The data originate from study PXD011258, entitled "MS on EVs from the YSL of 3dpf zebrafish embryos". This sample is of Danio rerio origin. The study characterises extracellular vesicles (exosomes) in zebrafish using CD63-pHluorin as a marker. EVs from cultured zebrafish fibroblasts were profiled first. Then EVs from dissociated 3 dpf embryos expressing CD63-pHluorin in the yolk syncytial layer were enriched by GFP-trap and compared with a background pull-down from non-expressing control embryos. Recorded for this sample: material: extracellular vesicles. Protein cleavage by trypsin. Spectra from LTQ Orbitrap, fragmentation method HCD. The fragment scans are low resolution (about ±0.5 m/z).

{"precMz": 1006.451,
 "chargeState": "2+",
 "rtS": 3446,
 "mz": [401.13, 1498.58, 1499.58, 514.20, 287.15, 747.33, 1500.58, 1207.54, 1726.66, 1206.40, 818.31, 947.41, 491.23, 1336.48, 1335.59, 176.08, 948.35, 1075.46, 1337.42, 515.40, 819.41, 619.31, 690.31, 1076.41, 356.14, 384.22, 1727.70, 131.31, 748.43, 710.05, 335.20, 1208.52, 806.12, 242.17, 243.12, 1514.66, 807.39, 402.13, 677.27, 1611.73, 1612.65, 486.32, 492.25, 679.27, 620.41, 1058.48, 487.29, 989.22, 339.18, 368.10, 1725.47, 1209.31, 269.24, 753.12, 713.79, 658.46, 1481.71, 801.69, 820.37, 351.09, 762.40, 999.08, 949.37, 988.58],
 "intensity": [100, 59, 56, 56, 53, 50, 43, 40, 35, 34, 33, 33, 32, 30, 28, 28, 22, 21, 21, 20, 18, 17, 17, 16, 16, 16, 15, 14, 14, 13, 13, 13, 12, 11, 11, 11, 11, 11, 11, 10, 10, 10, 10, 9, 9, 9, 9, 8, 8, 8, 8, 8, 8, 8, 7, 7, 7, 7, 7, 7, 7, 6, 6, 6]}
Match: (cam)-TQNIYEMQEAGAQGVC(cam)R
How sure: 0.75
Peaks accounted for: 401.13 is b3 | 1498.58 is y13 | 1499.58 is y13 13C | 514.20 is b4 | 287.15 is b2 | 747.33 is y7 | 1206.40 is y11 | 818.31 is y8 | 947.41 is y9 | 491.23 is y4 | 1336.48 is y12 13C | 1335.59 is y12 | 948.35 is y9 13C | 1075.46 is y10 | 819.41 is y8 13C | 619.31 is y5 | 690.31 is y6 | 1076.41 is y10 13C | 384.22 is b3-NH3 | 748.43 is y7 13C | 335.20 is y2 | 402.13 is b3 13C | 677.27 is b5 | 1611.73 is y14 | 1612.65 is y14 13C | 486.32 is a4 | 492.25 is y4 13C | 620.41 is y5 13C | 1058.48 is y10-NH3 | 269.24 is b2-H2O | 1481.71 is y13-NH3